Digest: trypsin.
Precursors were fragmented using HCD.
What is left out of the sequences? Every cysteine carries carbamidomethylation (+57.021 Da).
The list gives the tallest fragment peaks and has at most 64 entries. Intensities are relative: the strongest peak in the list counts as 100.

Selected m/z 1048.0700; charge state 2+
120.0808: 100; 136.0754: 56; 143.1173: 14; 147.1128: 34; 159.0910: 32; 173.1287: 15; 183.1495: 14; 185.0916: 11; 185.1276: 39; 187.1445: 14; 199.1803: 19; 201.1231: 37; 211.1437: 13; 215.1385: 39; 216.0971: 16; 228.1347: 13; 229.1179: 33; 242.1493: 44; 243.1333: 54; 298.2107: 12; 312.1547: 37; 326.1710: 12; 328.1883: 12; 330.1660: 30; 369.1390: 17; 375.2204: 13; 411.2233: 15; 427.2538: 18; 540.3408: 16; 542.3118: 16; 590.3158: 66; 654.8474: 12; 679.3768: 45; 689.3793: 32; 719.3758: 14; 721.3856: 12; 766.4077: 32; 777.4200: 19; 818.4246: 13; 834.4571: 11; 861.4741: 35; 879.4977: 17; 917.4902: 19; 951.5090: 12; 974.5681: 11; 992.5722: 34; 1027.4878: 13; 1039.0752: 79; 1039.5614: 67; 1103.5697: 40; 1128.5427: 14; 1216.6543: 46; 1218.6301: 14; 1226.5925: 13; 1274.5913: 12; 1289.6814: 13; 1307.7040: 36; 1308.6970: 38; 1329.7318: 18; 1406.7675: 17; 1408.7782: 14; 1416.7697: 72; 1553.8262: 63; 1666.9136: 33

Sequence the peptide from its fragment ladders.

The precursor appears at m/z 1048.0700 with charge 2+; its neutral mass is 2094.125 Da.

With water plus a proton (19.018) as the starting point, the y ladder from the C-terminus reads:
y1 147.1128: +128.0950 = K
y3 375.2204: +228.1076 = perhaps D + L/I, or E + V, or M + P (order unknown)
y5 590.3158: +215.0954 = perhaps N + T, or Q + S (order unknown)
y6 689.3793: +99.0635 = V
y8 917.4902: +228.1109 = perhaps D + L/I, or E + V, or M + P (order unknown)
y9 1103.5697: +186.0795 = W
y10 1216.6543: +113.0846 = L/I
y11 1329.7318: +113.0775 = L/I
y12 1416.7697: +87.0379 = S
y13 1553.8262: +137.0565 = H
y14 1666.9136: +113.0874 = L/I
The last y ion falls 428.22 short of MH+, which corresponds to residues left unassigned

b ions in order from the N-terminus, measured from a proton (1.007):
b2 243.1333: +242.1260 = perhaps E + L/I, or K + N (order unknown)
b3 330.1660: +87.0327 = S
b5 542.3118: +212.1458 = perhaps L/I + V (order unknown)
b6 679.3768: +137.0650 = H
b7 766.4077: +87.0309 = S
b8 879.4977: +113.0900 = L/I
b9 992.5722: +113.0745 = L/I
b11 1307.7040: +315.1318 = perhaps E + W (order unknown)
b12 1406.7675: +99.0635 = V

Joining the ladders at b 330.1660 and y 1666.9136: 99.06 = V
Joining the ladders at b 1307.7040 and y 917.4902: 129.05 = E

Partial sequence: (242.1260 Da)SVLHSLLWEVV(215.0954 Da)(228.1076 Da)K. L is written for L/I.

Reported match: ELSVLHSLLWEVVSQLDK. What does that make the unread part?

EL weighs 242.127, for the gap of 242.1260.
SQ weighs 215.091, for the gap of 215.0954.
LD weighs 228.111, for the gap of 228.1076.
Total: 2094.136 Da calculated, 2094.125 Da from the precursor.

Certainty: high
What each peak is: 147.1128 [y1] | 375.2204 [y3] | 590.3158 [y5] | 689.3793 [y6] | 917.4902 [y8] | 1103.5697 [y9] | 1216.6543 [y10] | 1329.7318 [y11] | 1416.7697 [y12] | 1553.8262 [y13] | 777.4200 [y13(2+)] | 1666.9136 [y14] | 243.1333 [b2] | 330.1660 [b3] | 542.3118 [b5] | 679.3768 [b6] | 766.4077 [b7] | 879.4977 [b8] | 992.5722 [b9] | 1307.7040 [b11] | 1406.7675 [b12] | 312.1547 [b3-H2O] | 411.2233 [b4-H2O] | 861.4741 [b8-H2O] | 974.5681 [b9-H2O] | 1289.6814 [b11-H2O] | 215.1385 [a2] | 1039.0752 [p-H2O(2+)] | 1039.5614 [p-NH3(2+)] | 173.1287 [int(LS-CO)] | 201.1231 [int(LS)] | 216.0971 [int(SQ)] | 229.1179 [int(EV)] | 242.1493 [int(QL)] | 328.1883 [int(EVV)] | 159.0910 [immonium W] | 1308.6970 [b11 M+1]